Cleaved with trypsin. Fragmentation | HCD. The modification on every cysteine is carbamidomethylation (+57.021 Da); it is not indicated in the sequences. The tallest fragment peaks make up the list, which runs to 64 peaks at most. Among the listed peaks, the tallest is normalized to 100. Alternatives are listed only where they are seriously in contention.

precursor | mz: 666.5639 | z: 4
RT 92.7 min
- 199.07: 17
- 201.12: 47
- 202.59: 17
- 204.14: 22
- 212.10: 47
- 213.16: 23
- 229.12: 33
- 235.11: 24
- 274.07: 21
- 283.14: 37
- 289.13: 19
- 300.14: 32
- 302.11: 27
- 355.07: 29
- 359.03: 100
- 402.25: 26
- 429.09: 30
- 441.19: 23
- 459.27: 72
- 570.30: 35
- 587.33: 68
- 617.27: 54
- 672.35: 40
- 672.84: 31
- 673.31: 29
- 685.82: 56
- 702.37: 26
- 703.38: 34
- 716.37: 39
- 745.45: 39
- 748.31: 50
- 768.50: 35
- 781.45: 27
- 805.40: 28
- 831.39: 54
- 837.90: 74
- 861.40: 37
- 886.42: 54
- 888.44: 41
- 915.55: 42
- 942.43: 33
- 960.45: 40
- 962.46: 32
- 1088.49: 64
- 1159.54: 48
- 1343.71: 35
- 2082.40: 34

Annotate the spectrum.
402.25 y3 | 459.27 y4 | 587.33 y5 | 716.37 y6 | 831.39 y7 | 960.45 y8 | 1088.49 y9 | 1159.54 y10 | 685.82 y12(2+) | 300.14 b3 | 748.31 b6 | 861.40 b7 | 570.30 y5-17 | 942.43 y8-18 | 283.14 int. PNA | 617.27 int. PAWFD

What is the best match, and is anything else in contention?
{"MPAWFDLFGLDPNAQEDEQGINR": "high, 99%"}

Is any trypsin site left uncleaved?
No.